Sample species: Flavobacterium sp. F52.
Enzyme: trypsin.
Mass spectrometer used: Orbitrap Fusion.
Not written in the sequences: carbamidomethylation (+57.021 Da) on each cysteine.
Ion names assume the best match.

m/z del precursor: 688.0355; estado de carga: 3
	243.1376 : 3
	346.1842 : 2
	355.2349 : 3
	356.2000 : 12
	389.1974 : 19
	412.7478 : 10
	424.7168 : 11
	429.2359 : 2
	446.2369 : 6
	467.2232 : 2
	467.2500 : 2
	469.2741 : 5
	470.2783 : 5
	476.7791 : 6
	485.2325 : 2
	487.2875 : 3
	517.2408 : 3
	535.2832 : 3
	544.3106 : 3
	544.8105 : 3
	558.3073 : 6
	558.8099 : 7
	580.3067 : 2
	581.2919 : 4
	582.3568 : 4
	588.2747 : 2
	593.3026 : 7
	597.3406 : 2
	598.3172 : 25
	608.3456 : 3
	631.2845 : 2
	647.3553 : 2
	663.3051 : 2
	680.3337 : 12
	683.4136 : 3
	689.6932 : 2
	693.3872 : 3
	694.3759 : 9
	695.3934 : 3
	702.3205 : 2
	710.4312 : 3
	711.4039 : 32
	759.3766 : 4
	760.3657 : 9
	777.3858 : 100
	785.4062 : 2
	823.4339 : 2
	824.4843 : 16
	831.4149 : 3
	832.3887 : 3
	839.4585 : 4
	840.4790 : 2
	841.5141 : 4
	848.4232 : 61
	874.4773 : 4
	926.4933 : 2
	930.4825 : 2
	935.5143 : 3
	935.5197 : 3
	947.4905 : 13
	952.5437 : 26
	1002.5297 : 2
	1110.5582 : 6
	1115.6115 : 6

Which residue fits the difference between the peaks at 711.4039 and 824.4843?
The gap amounts to 113.0804; the matching residue is leucine or isoleucine (L/I) at residue mass 113.0841.

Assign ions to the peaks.
y4 = 446.2369 | y5 +F = 593.3026 | y6 +S = 680.3337 | y7 +P = 777.3858 | y7^2 = 389.1974 | y8 +A = 848.4232 | y8^2 = 424.7168 | y9 +V = 947.4905 | y10 +Y = 1110.5582 | b5 = 598.3172 | b6 +L = 711.4039 | b7 +L = 824.4843 | b8 +Q = 952.5437 | b9 +Y = 1115.6115 | y6-NH3 = 663.3051 | y7-H2O = 759.3766 | y7-NH3 = 760.3657 | b5-H2O = 580.3067 | b5-NH3 = 581.2919 | b6-H2O = 693.3872 | b6-NH3 = 694.3759 | b8-NH3 = 935.5197 | int(QLL) = 355.2349 | int(INQL) = 469.2741 | int(EINQ) = 485.2325 | int(PSFNA) = 517.2408 | int(PSFNAN) = 631.2845

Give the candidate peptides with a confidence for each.
IEINQLLQYVAPSFNANK
Certainty: almost certain